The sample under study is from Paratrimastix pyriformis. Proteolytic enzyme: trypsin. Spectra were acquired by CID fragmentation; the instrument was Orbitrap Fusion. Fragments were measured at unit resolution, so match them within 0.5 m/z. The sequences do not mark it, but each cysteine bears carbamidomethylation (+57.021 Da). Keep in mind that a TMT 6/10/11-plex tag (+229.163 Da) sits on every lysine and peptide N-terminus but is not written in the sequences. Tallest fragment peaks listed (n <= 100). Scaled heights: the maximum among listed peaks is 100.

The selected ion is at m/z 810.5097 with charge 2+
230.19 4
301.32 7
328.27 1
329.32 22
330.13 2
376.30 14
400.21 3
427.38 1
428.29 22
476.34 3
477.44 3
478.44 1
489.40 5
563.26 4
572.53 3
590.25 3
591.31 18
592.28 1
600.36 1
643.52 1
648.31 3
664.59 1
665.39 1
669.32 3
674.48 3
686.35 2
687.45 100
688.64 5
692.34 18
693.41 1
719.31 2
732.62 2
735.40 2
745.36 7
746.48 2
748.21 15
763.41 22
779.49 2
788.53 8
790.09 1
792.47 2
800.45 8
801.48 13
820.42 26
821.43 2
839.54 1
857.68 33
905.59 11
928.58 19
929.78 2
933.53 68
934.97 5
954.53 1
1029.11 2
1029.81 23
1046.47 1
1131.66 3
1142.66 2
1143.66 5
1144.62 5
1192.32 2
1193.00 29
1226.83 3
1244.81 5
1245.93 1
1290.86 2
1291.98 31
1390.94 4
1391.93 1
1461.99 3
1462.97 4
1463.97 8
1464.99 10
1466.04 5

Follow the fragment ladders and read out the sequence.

With m/z 810.5097 and charge 2+, the precursor has a neutral mass of 1619.005 Da.

y series, reading in from the C-terminus, initial value water plus a proton (19.018):
y1 376.30: +357.28 = K(+229.16)
y2 489.40: +113.10 = L/I
y3 590.25: +100.85 = T
y4 687.45: +97.20 = P
y5 800.45: +113.00 = L/I
y6 857.68: +57.23 = G
y7 928.58: +70.90 = A
y8 1029.81: +101.23 = T
y10 1291.98: +262.17 = a gap that fits D + F, or D + M(+15.99), or M + M, or V + Y (order open)
Step from the final y ion to the whole peptide (MH+): 328.03 = V with the terminal +229.16

b-ion series, N-terminus onward, starting at 1.007 (a proton):
b1 329.32: +328.31 = V with the terminal +229.16
b2 428.29: +98.97 = V
b3 591.31: +163.02 = Y
b4 692.34: +101.03 = T
b5 763.41: +71.07 = A
b6 820.42: +57.01 = G
b7 933.53: +113.11 = L/I
b9 1131.66: +198.13 = a gap that fits P + T, or V + V (order open)
b10 1244.81: +113.15 = L/I
Difference between MH+ less water and the last b ion: 357.19 = K(+229.16)

The peptide matched here is VVYTAGLPTLK; its mass is calculated as 1619.006 Da. The mass differences alone cannot distinguish L from I.

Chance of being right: 99%
Fragment assignments:
* 301.32 = a1
* 329.32 = b1
* 376.30 = y1
* 400.21 = a2
* 428.29 = b2
* 489.40 = y2
* 563.26 = a3
* 572.53 = y3-H2O
* 590.25 = y3
* 591.31 = b3
* 592.28 = b3 13C
* 674.48 = b4-H2O
* 687.45 = y4
* 688.64 = y4 13C
* 692.34 = b4
* 693.41 = b4 13C
* 745.36 = b5-H2O
* 746.48 = b5-H2O 13C
* 763.41 = b5
* 800.45 = y5
* 801.48 = parent-H2O^2
* 820.42 = b6
* 821.43 = b6 13C
* 839.54 = y6-H2O
* 857.68 = y6
* 905.59 = a7
* 928.58 = y7
* 933.53 = b7
* 1029.81 = y8
* 1131.66 = b9
* 1226.83 = b10-H2O
* 1244.81 = b10
* 1245.93 = b10 13C
* 1291.98 = y10